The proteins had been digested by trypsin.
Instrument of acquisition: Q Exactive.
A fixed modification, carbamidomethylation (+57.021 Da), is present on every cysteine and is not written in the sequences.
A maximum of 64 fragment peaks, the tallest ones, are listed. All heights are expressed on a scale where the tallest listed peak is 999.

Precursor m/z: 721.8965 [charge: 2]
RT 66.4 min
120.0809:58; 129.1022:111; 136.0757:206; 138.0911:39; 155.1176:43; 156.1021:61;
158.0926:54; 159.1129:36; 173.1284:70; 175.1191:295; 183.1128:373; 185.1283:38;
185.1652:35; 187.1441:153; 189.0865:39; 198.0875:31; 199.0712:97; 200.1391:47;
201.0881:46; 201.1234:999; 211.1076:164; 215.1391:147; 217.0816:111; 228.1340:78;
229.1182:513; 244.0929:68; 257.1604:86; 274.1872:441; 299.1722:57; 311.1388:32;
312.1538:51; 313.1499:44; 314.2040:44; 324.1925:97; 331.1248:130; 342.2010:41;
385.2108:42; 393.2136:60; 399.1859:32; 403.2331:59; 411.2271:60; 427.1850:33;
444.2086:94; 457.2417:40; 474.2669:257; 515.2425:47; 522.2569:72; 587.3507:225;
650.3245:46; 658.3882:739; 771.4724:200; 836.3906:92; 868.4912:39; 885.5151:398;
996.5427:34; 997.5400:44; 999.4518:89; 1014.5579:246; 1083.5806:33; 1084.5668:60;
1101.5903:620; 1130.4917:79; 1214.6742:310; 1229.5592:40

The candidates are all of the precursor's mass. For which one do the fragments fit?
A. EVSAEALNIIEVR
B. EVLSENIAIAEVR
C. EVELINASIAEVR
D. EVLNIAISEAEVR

Answer: B
The number of matched b and y ions is 5 for A, 13 for B, 7 for C and 8 for D.

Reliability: 0.99
Annotation:
  175.1191 y1
  274.1872 y2
  403.2331 y3
  474.2669 y4
  587.3507 y5
  658.3882 y6
  771.4724 y7
  885.5151 y8
  1014.5579 y9
  1101.5903 y10
  1214.6742 y11
  229.1182 b2
  342.2010 b3
  158.0926 y1-NH3
  257.1604 y2-NH3
  457.2417 y4-NH3
  868.4912 y8-NH3
  996.5427 y9-H2O
  997.5400 y9-NH3
  1083.5806 y10-H2O
  1084.5668 y10-NH3
  211.1076 b2-H2O
  324.1925 b3-H2O
  411.2271 b4-H2O
  201.1234 a2
  314.2040 a3
  185.1283 internal-IA
  189.0865 internal-SE-CO
  199.0712 internal-SE-H2O
  200.1391 internal-NI-CO
  201.0881 internal-AE
  217.0816 internal-SE
  228.1340 internal-NI
  244.0929 internal-EN
  299.1722 internal-NIA
  331.1248 internal-SEN
  385.2108 internal-AIAE
  444.2086 internal-LSEN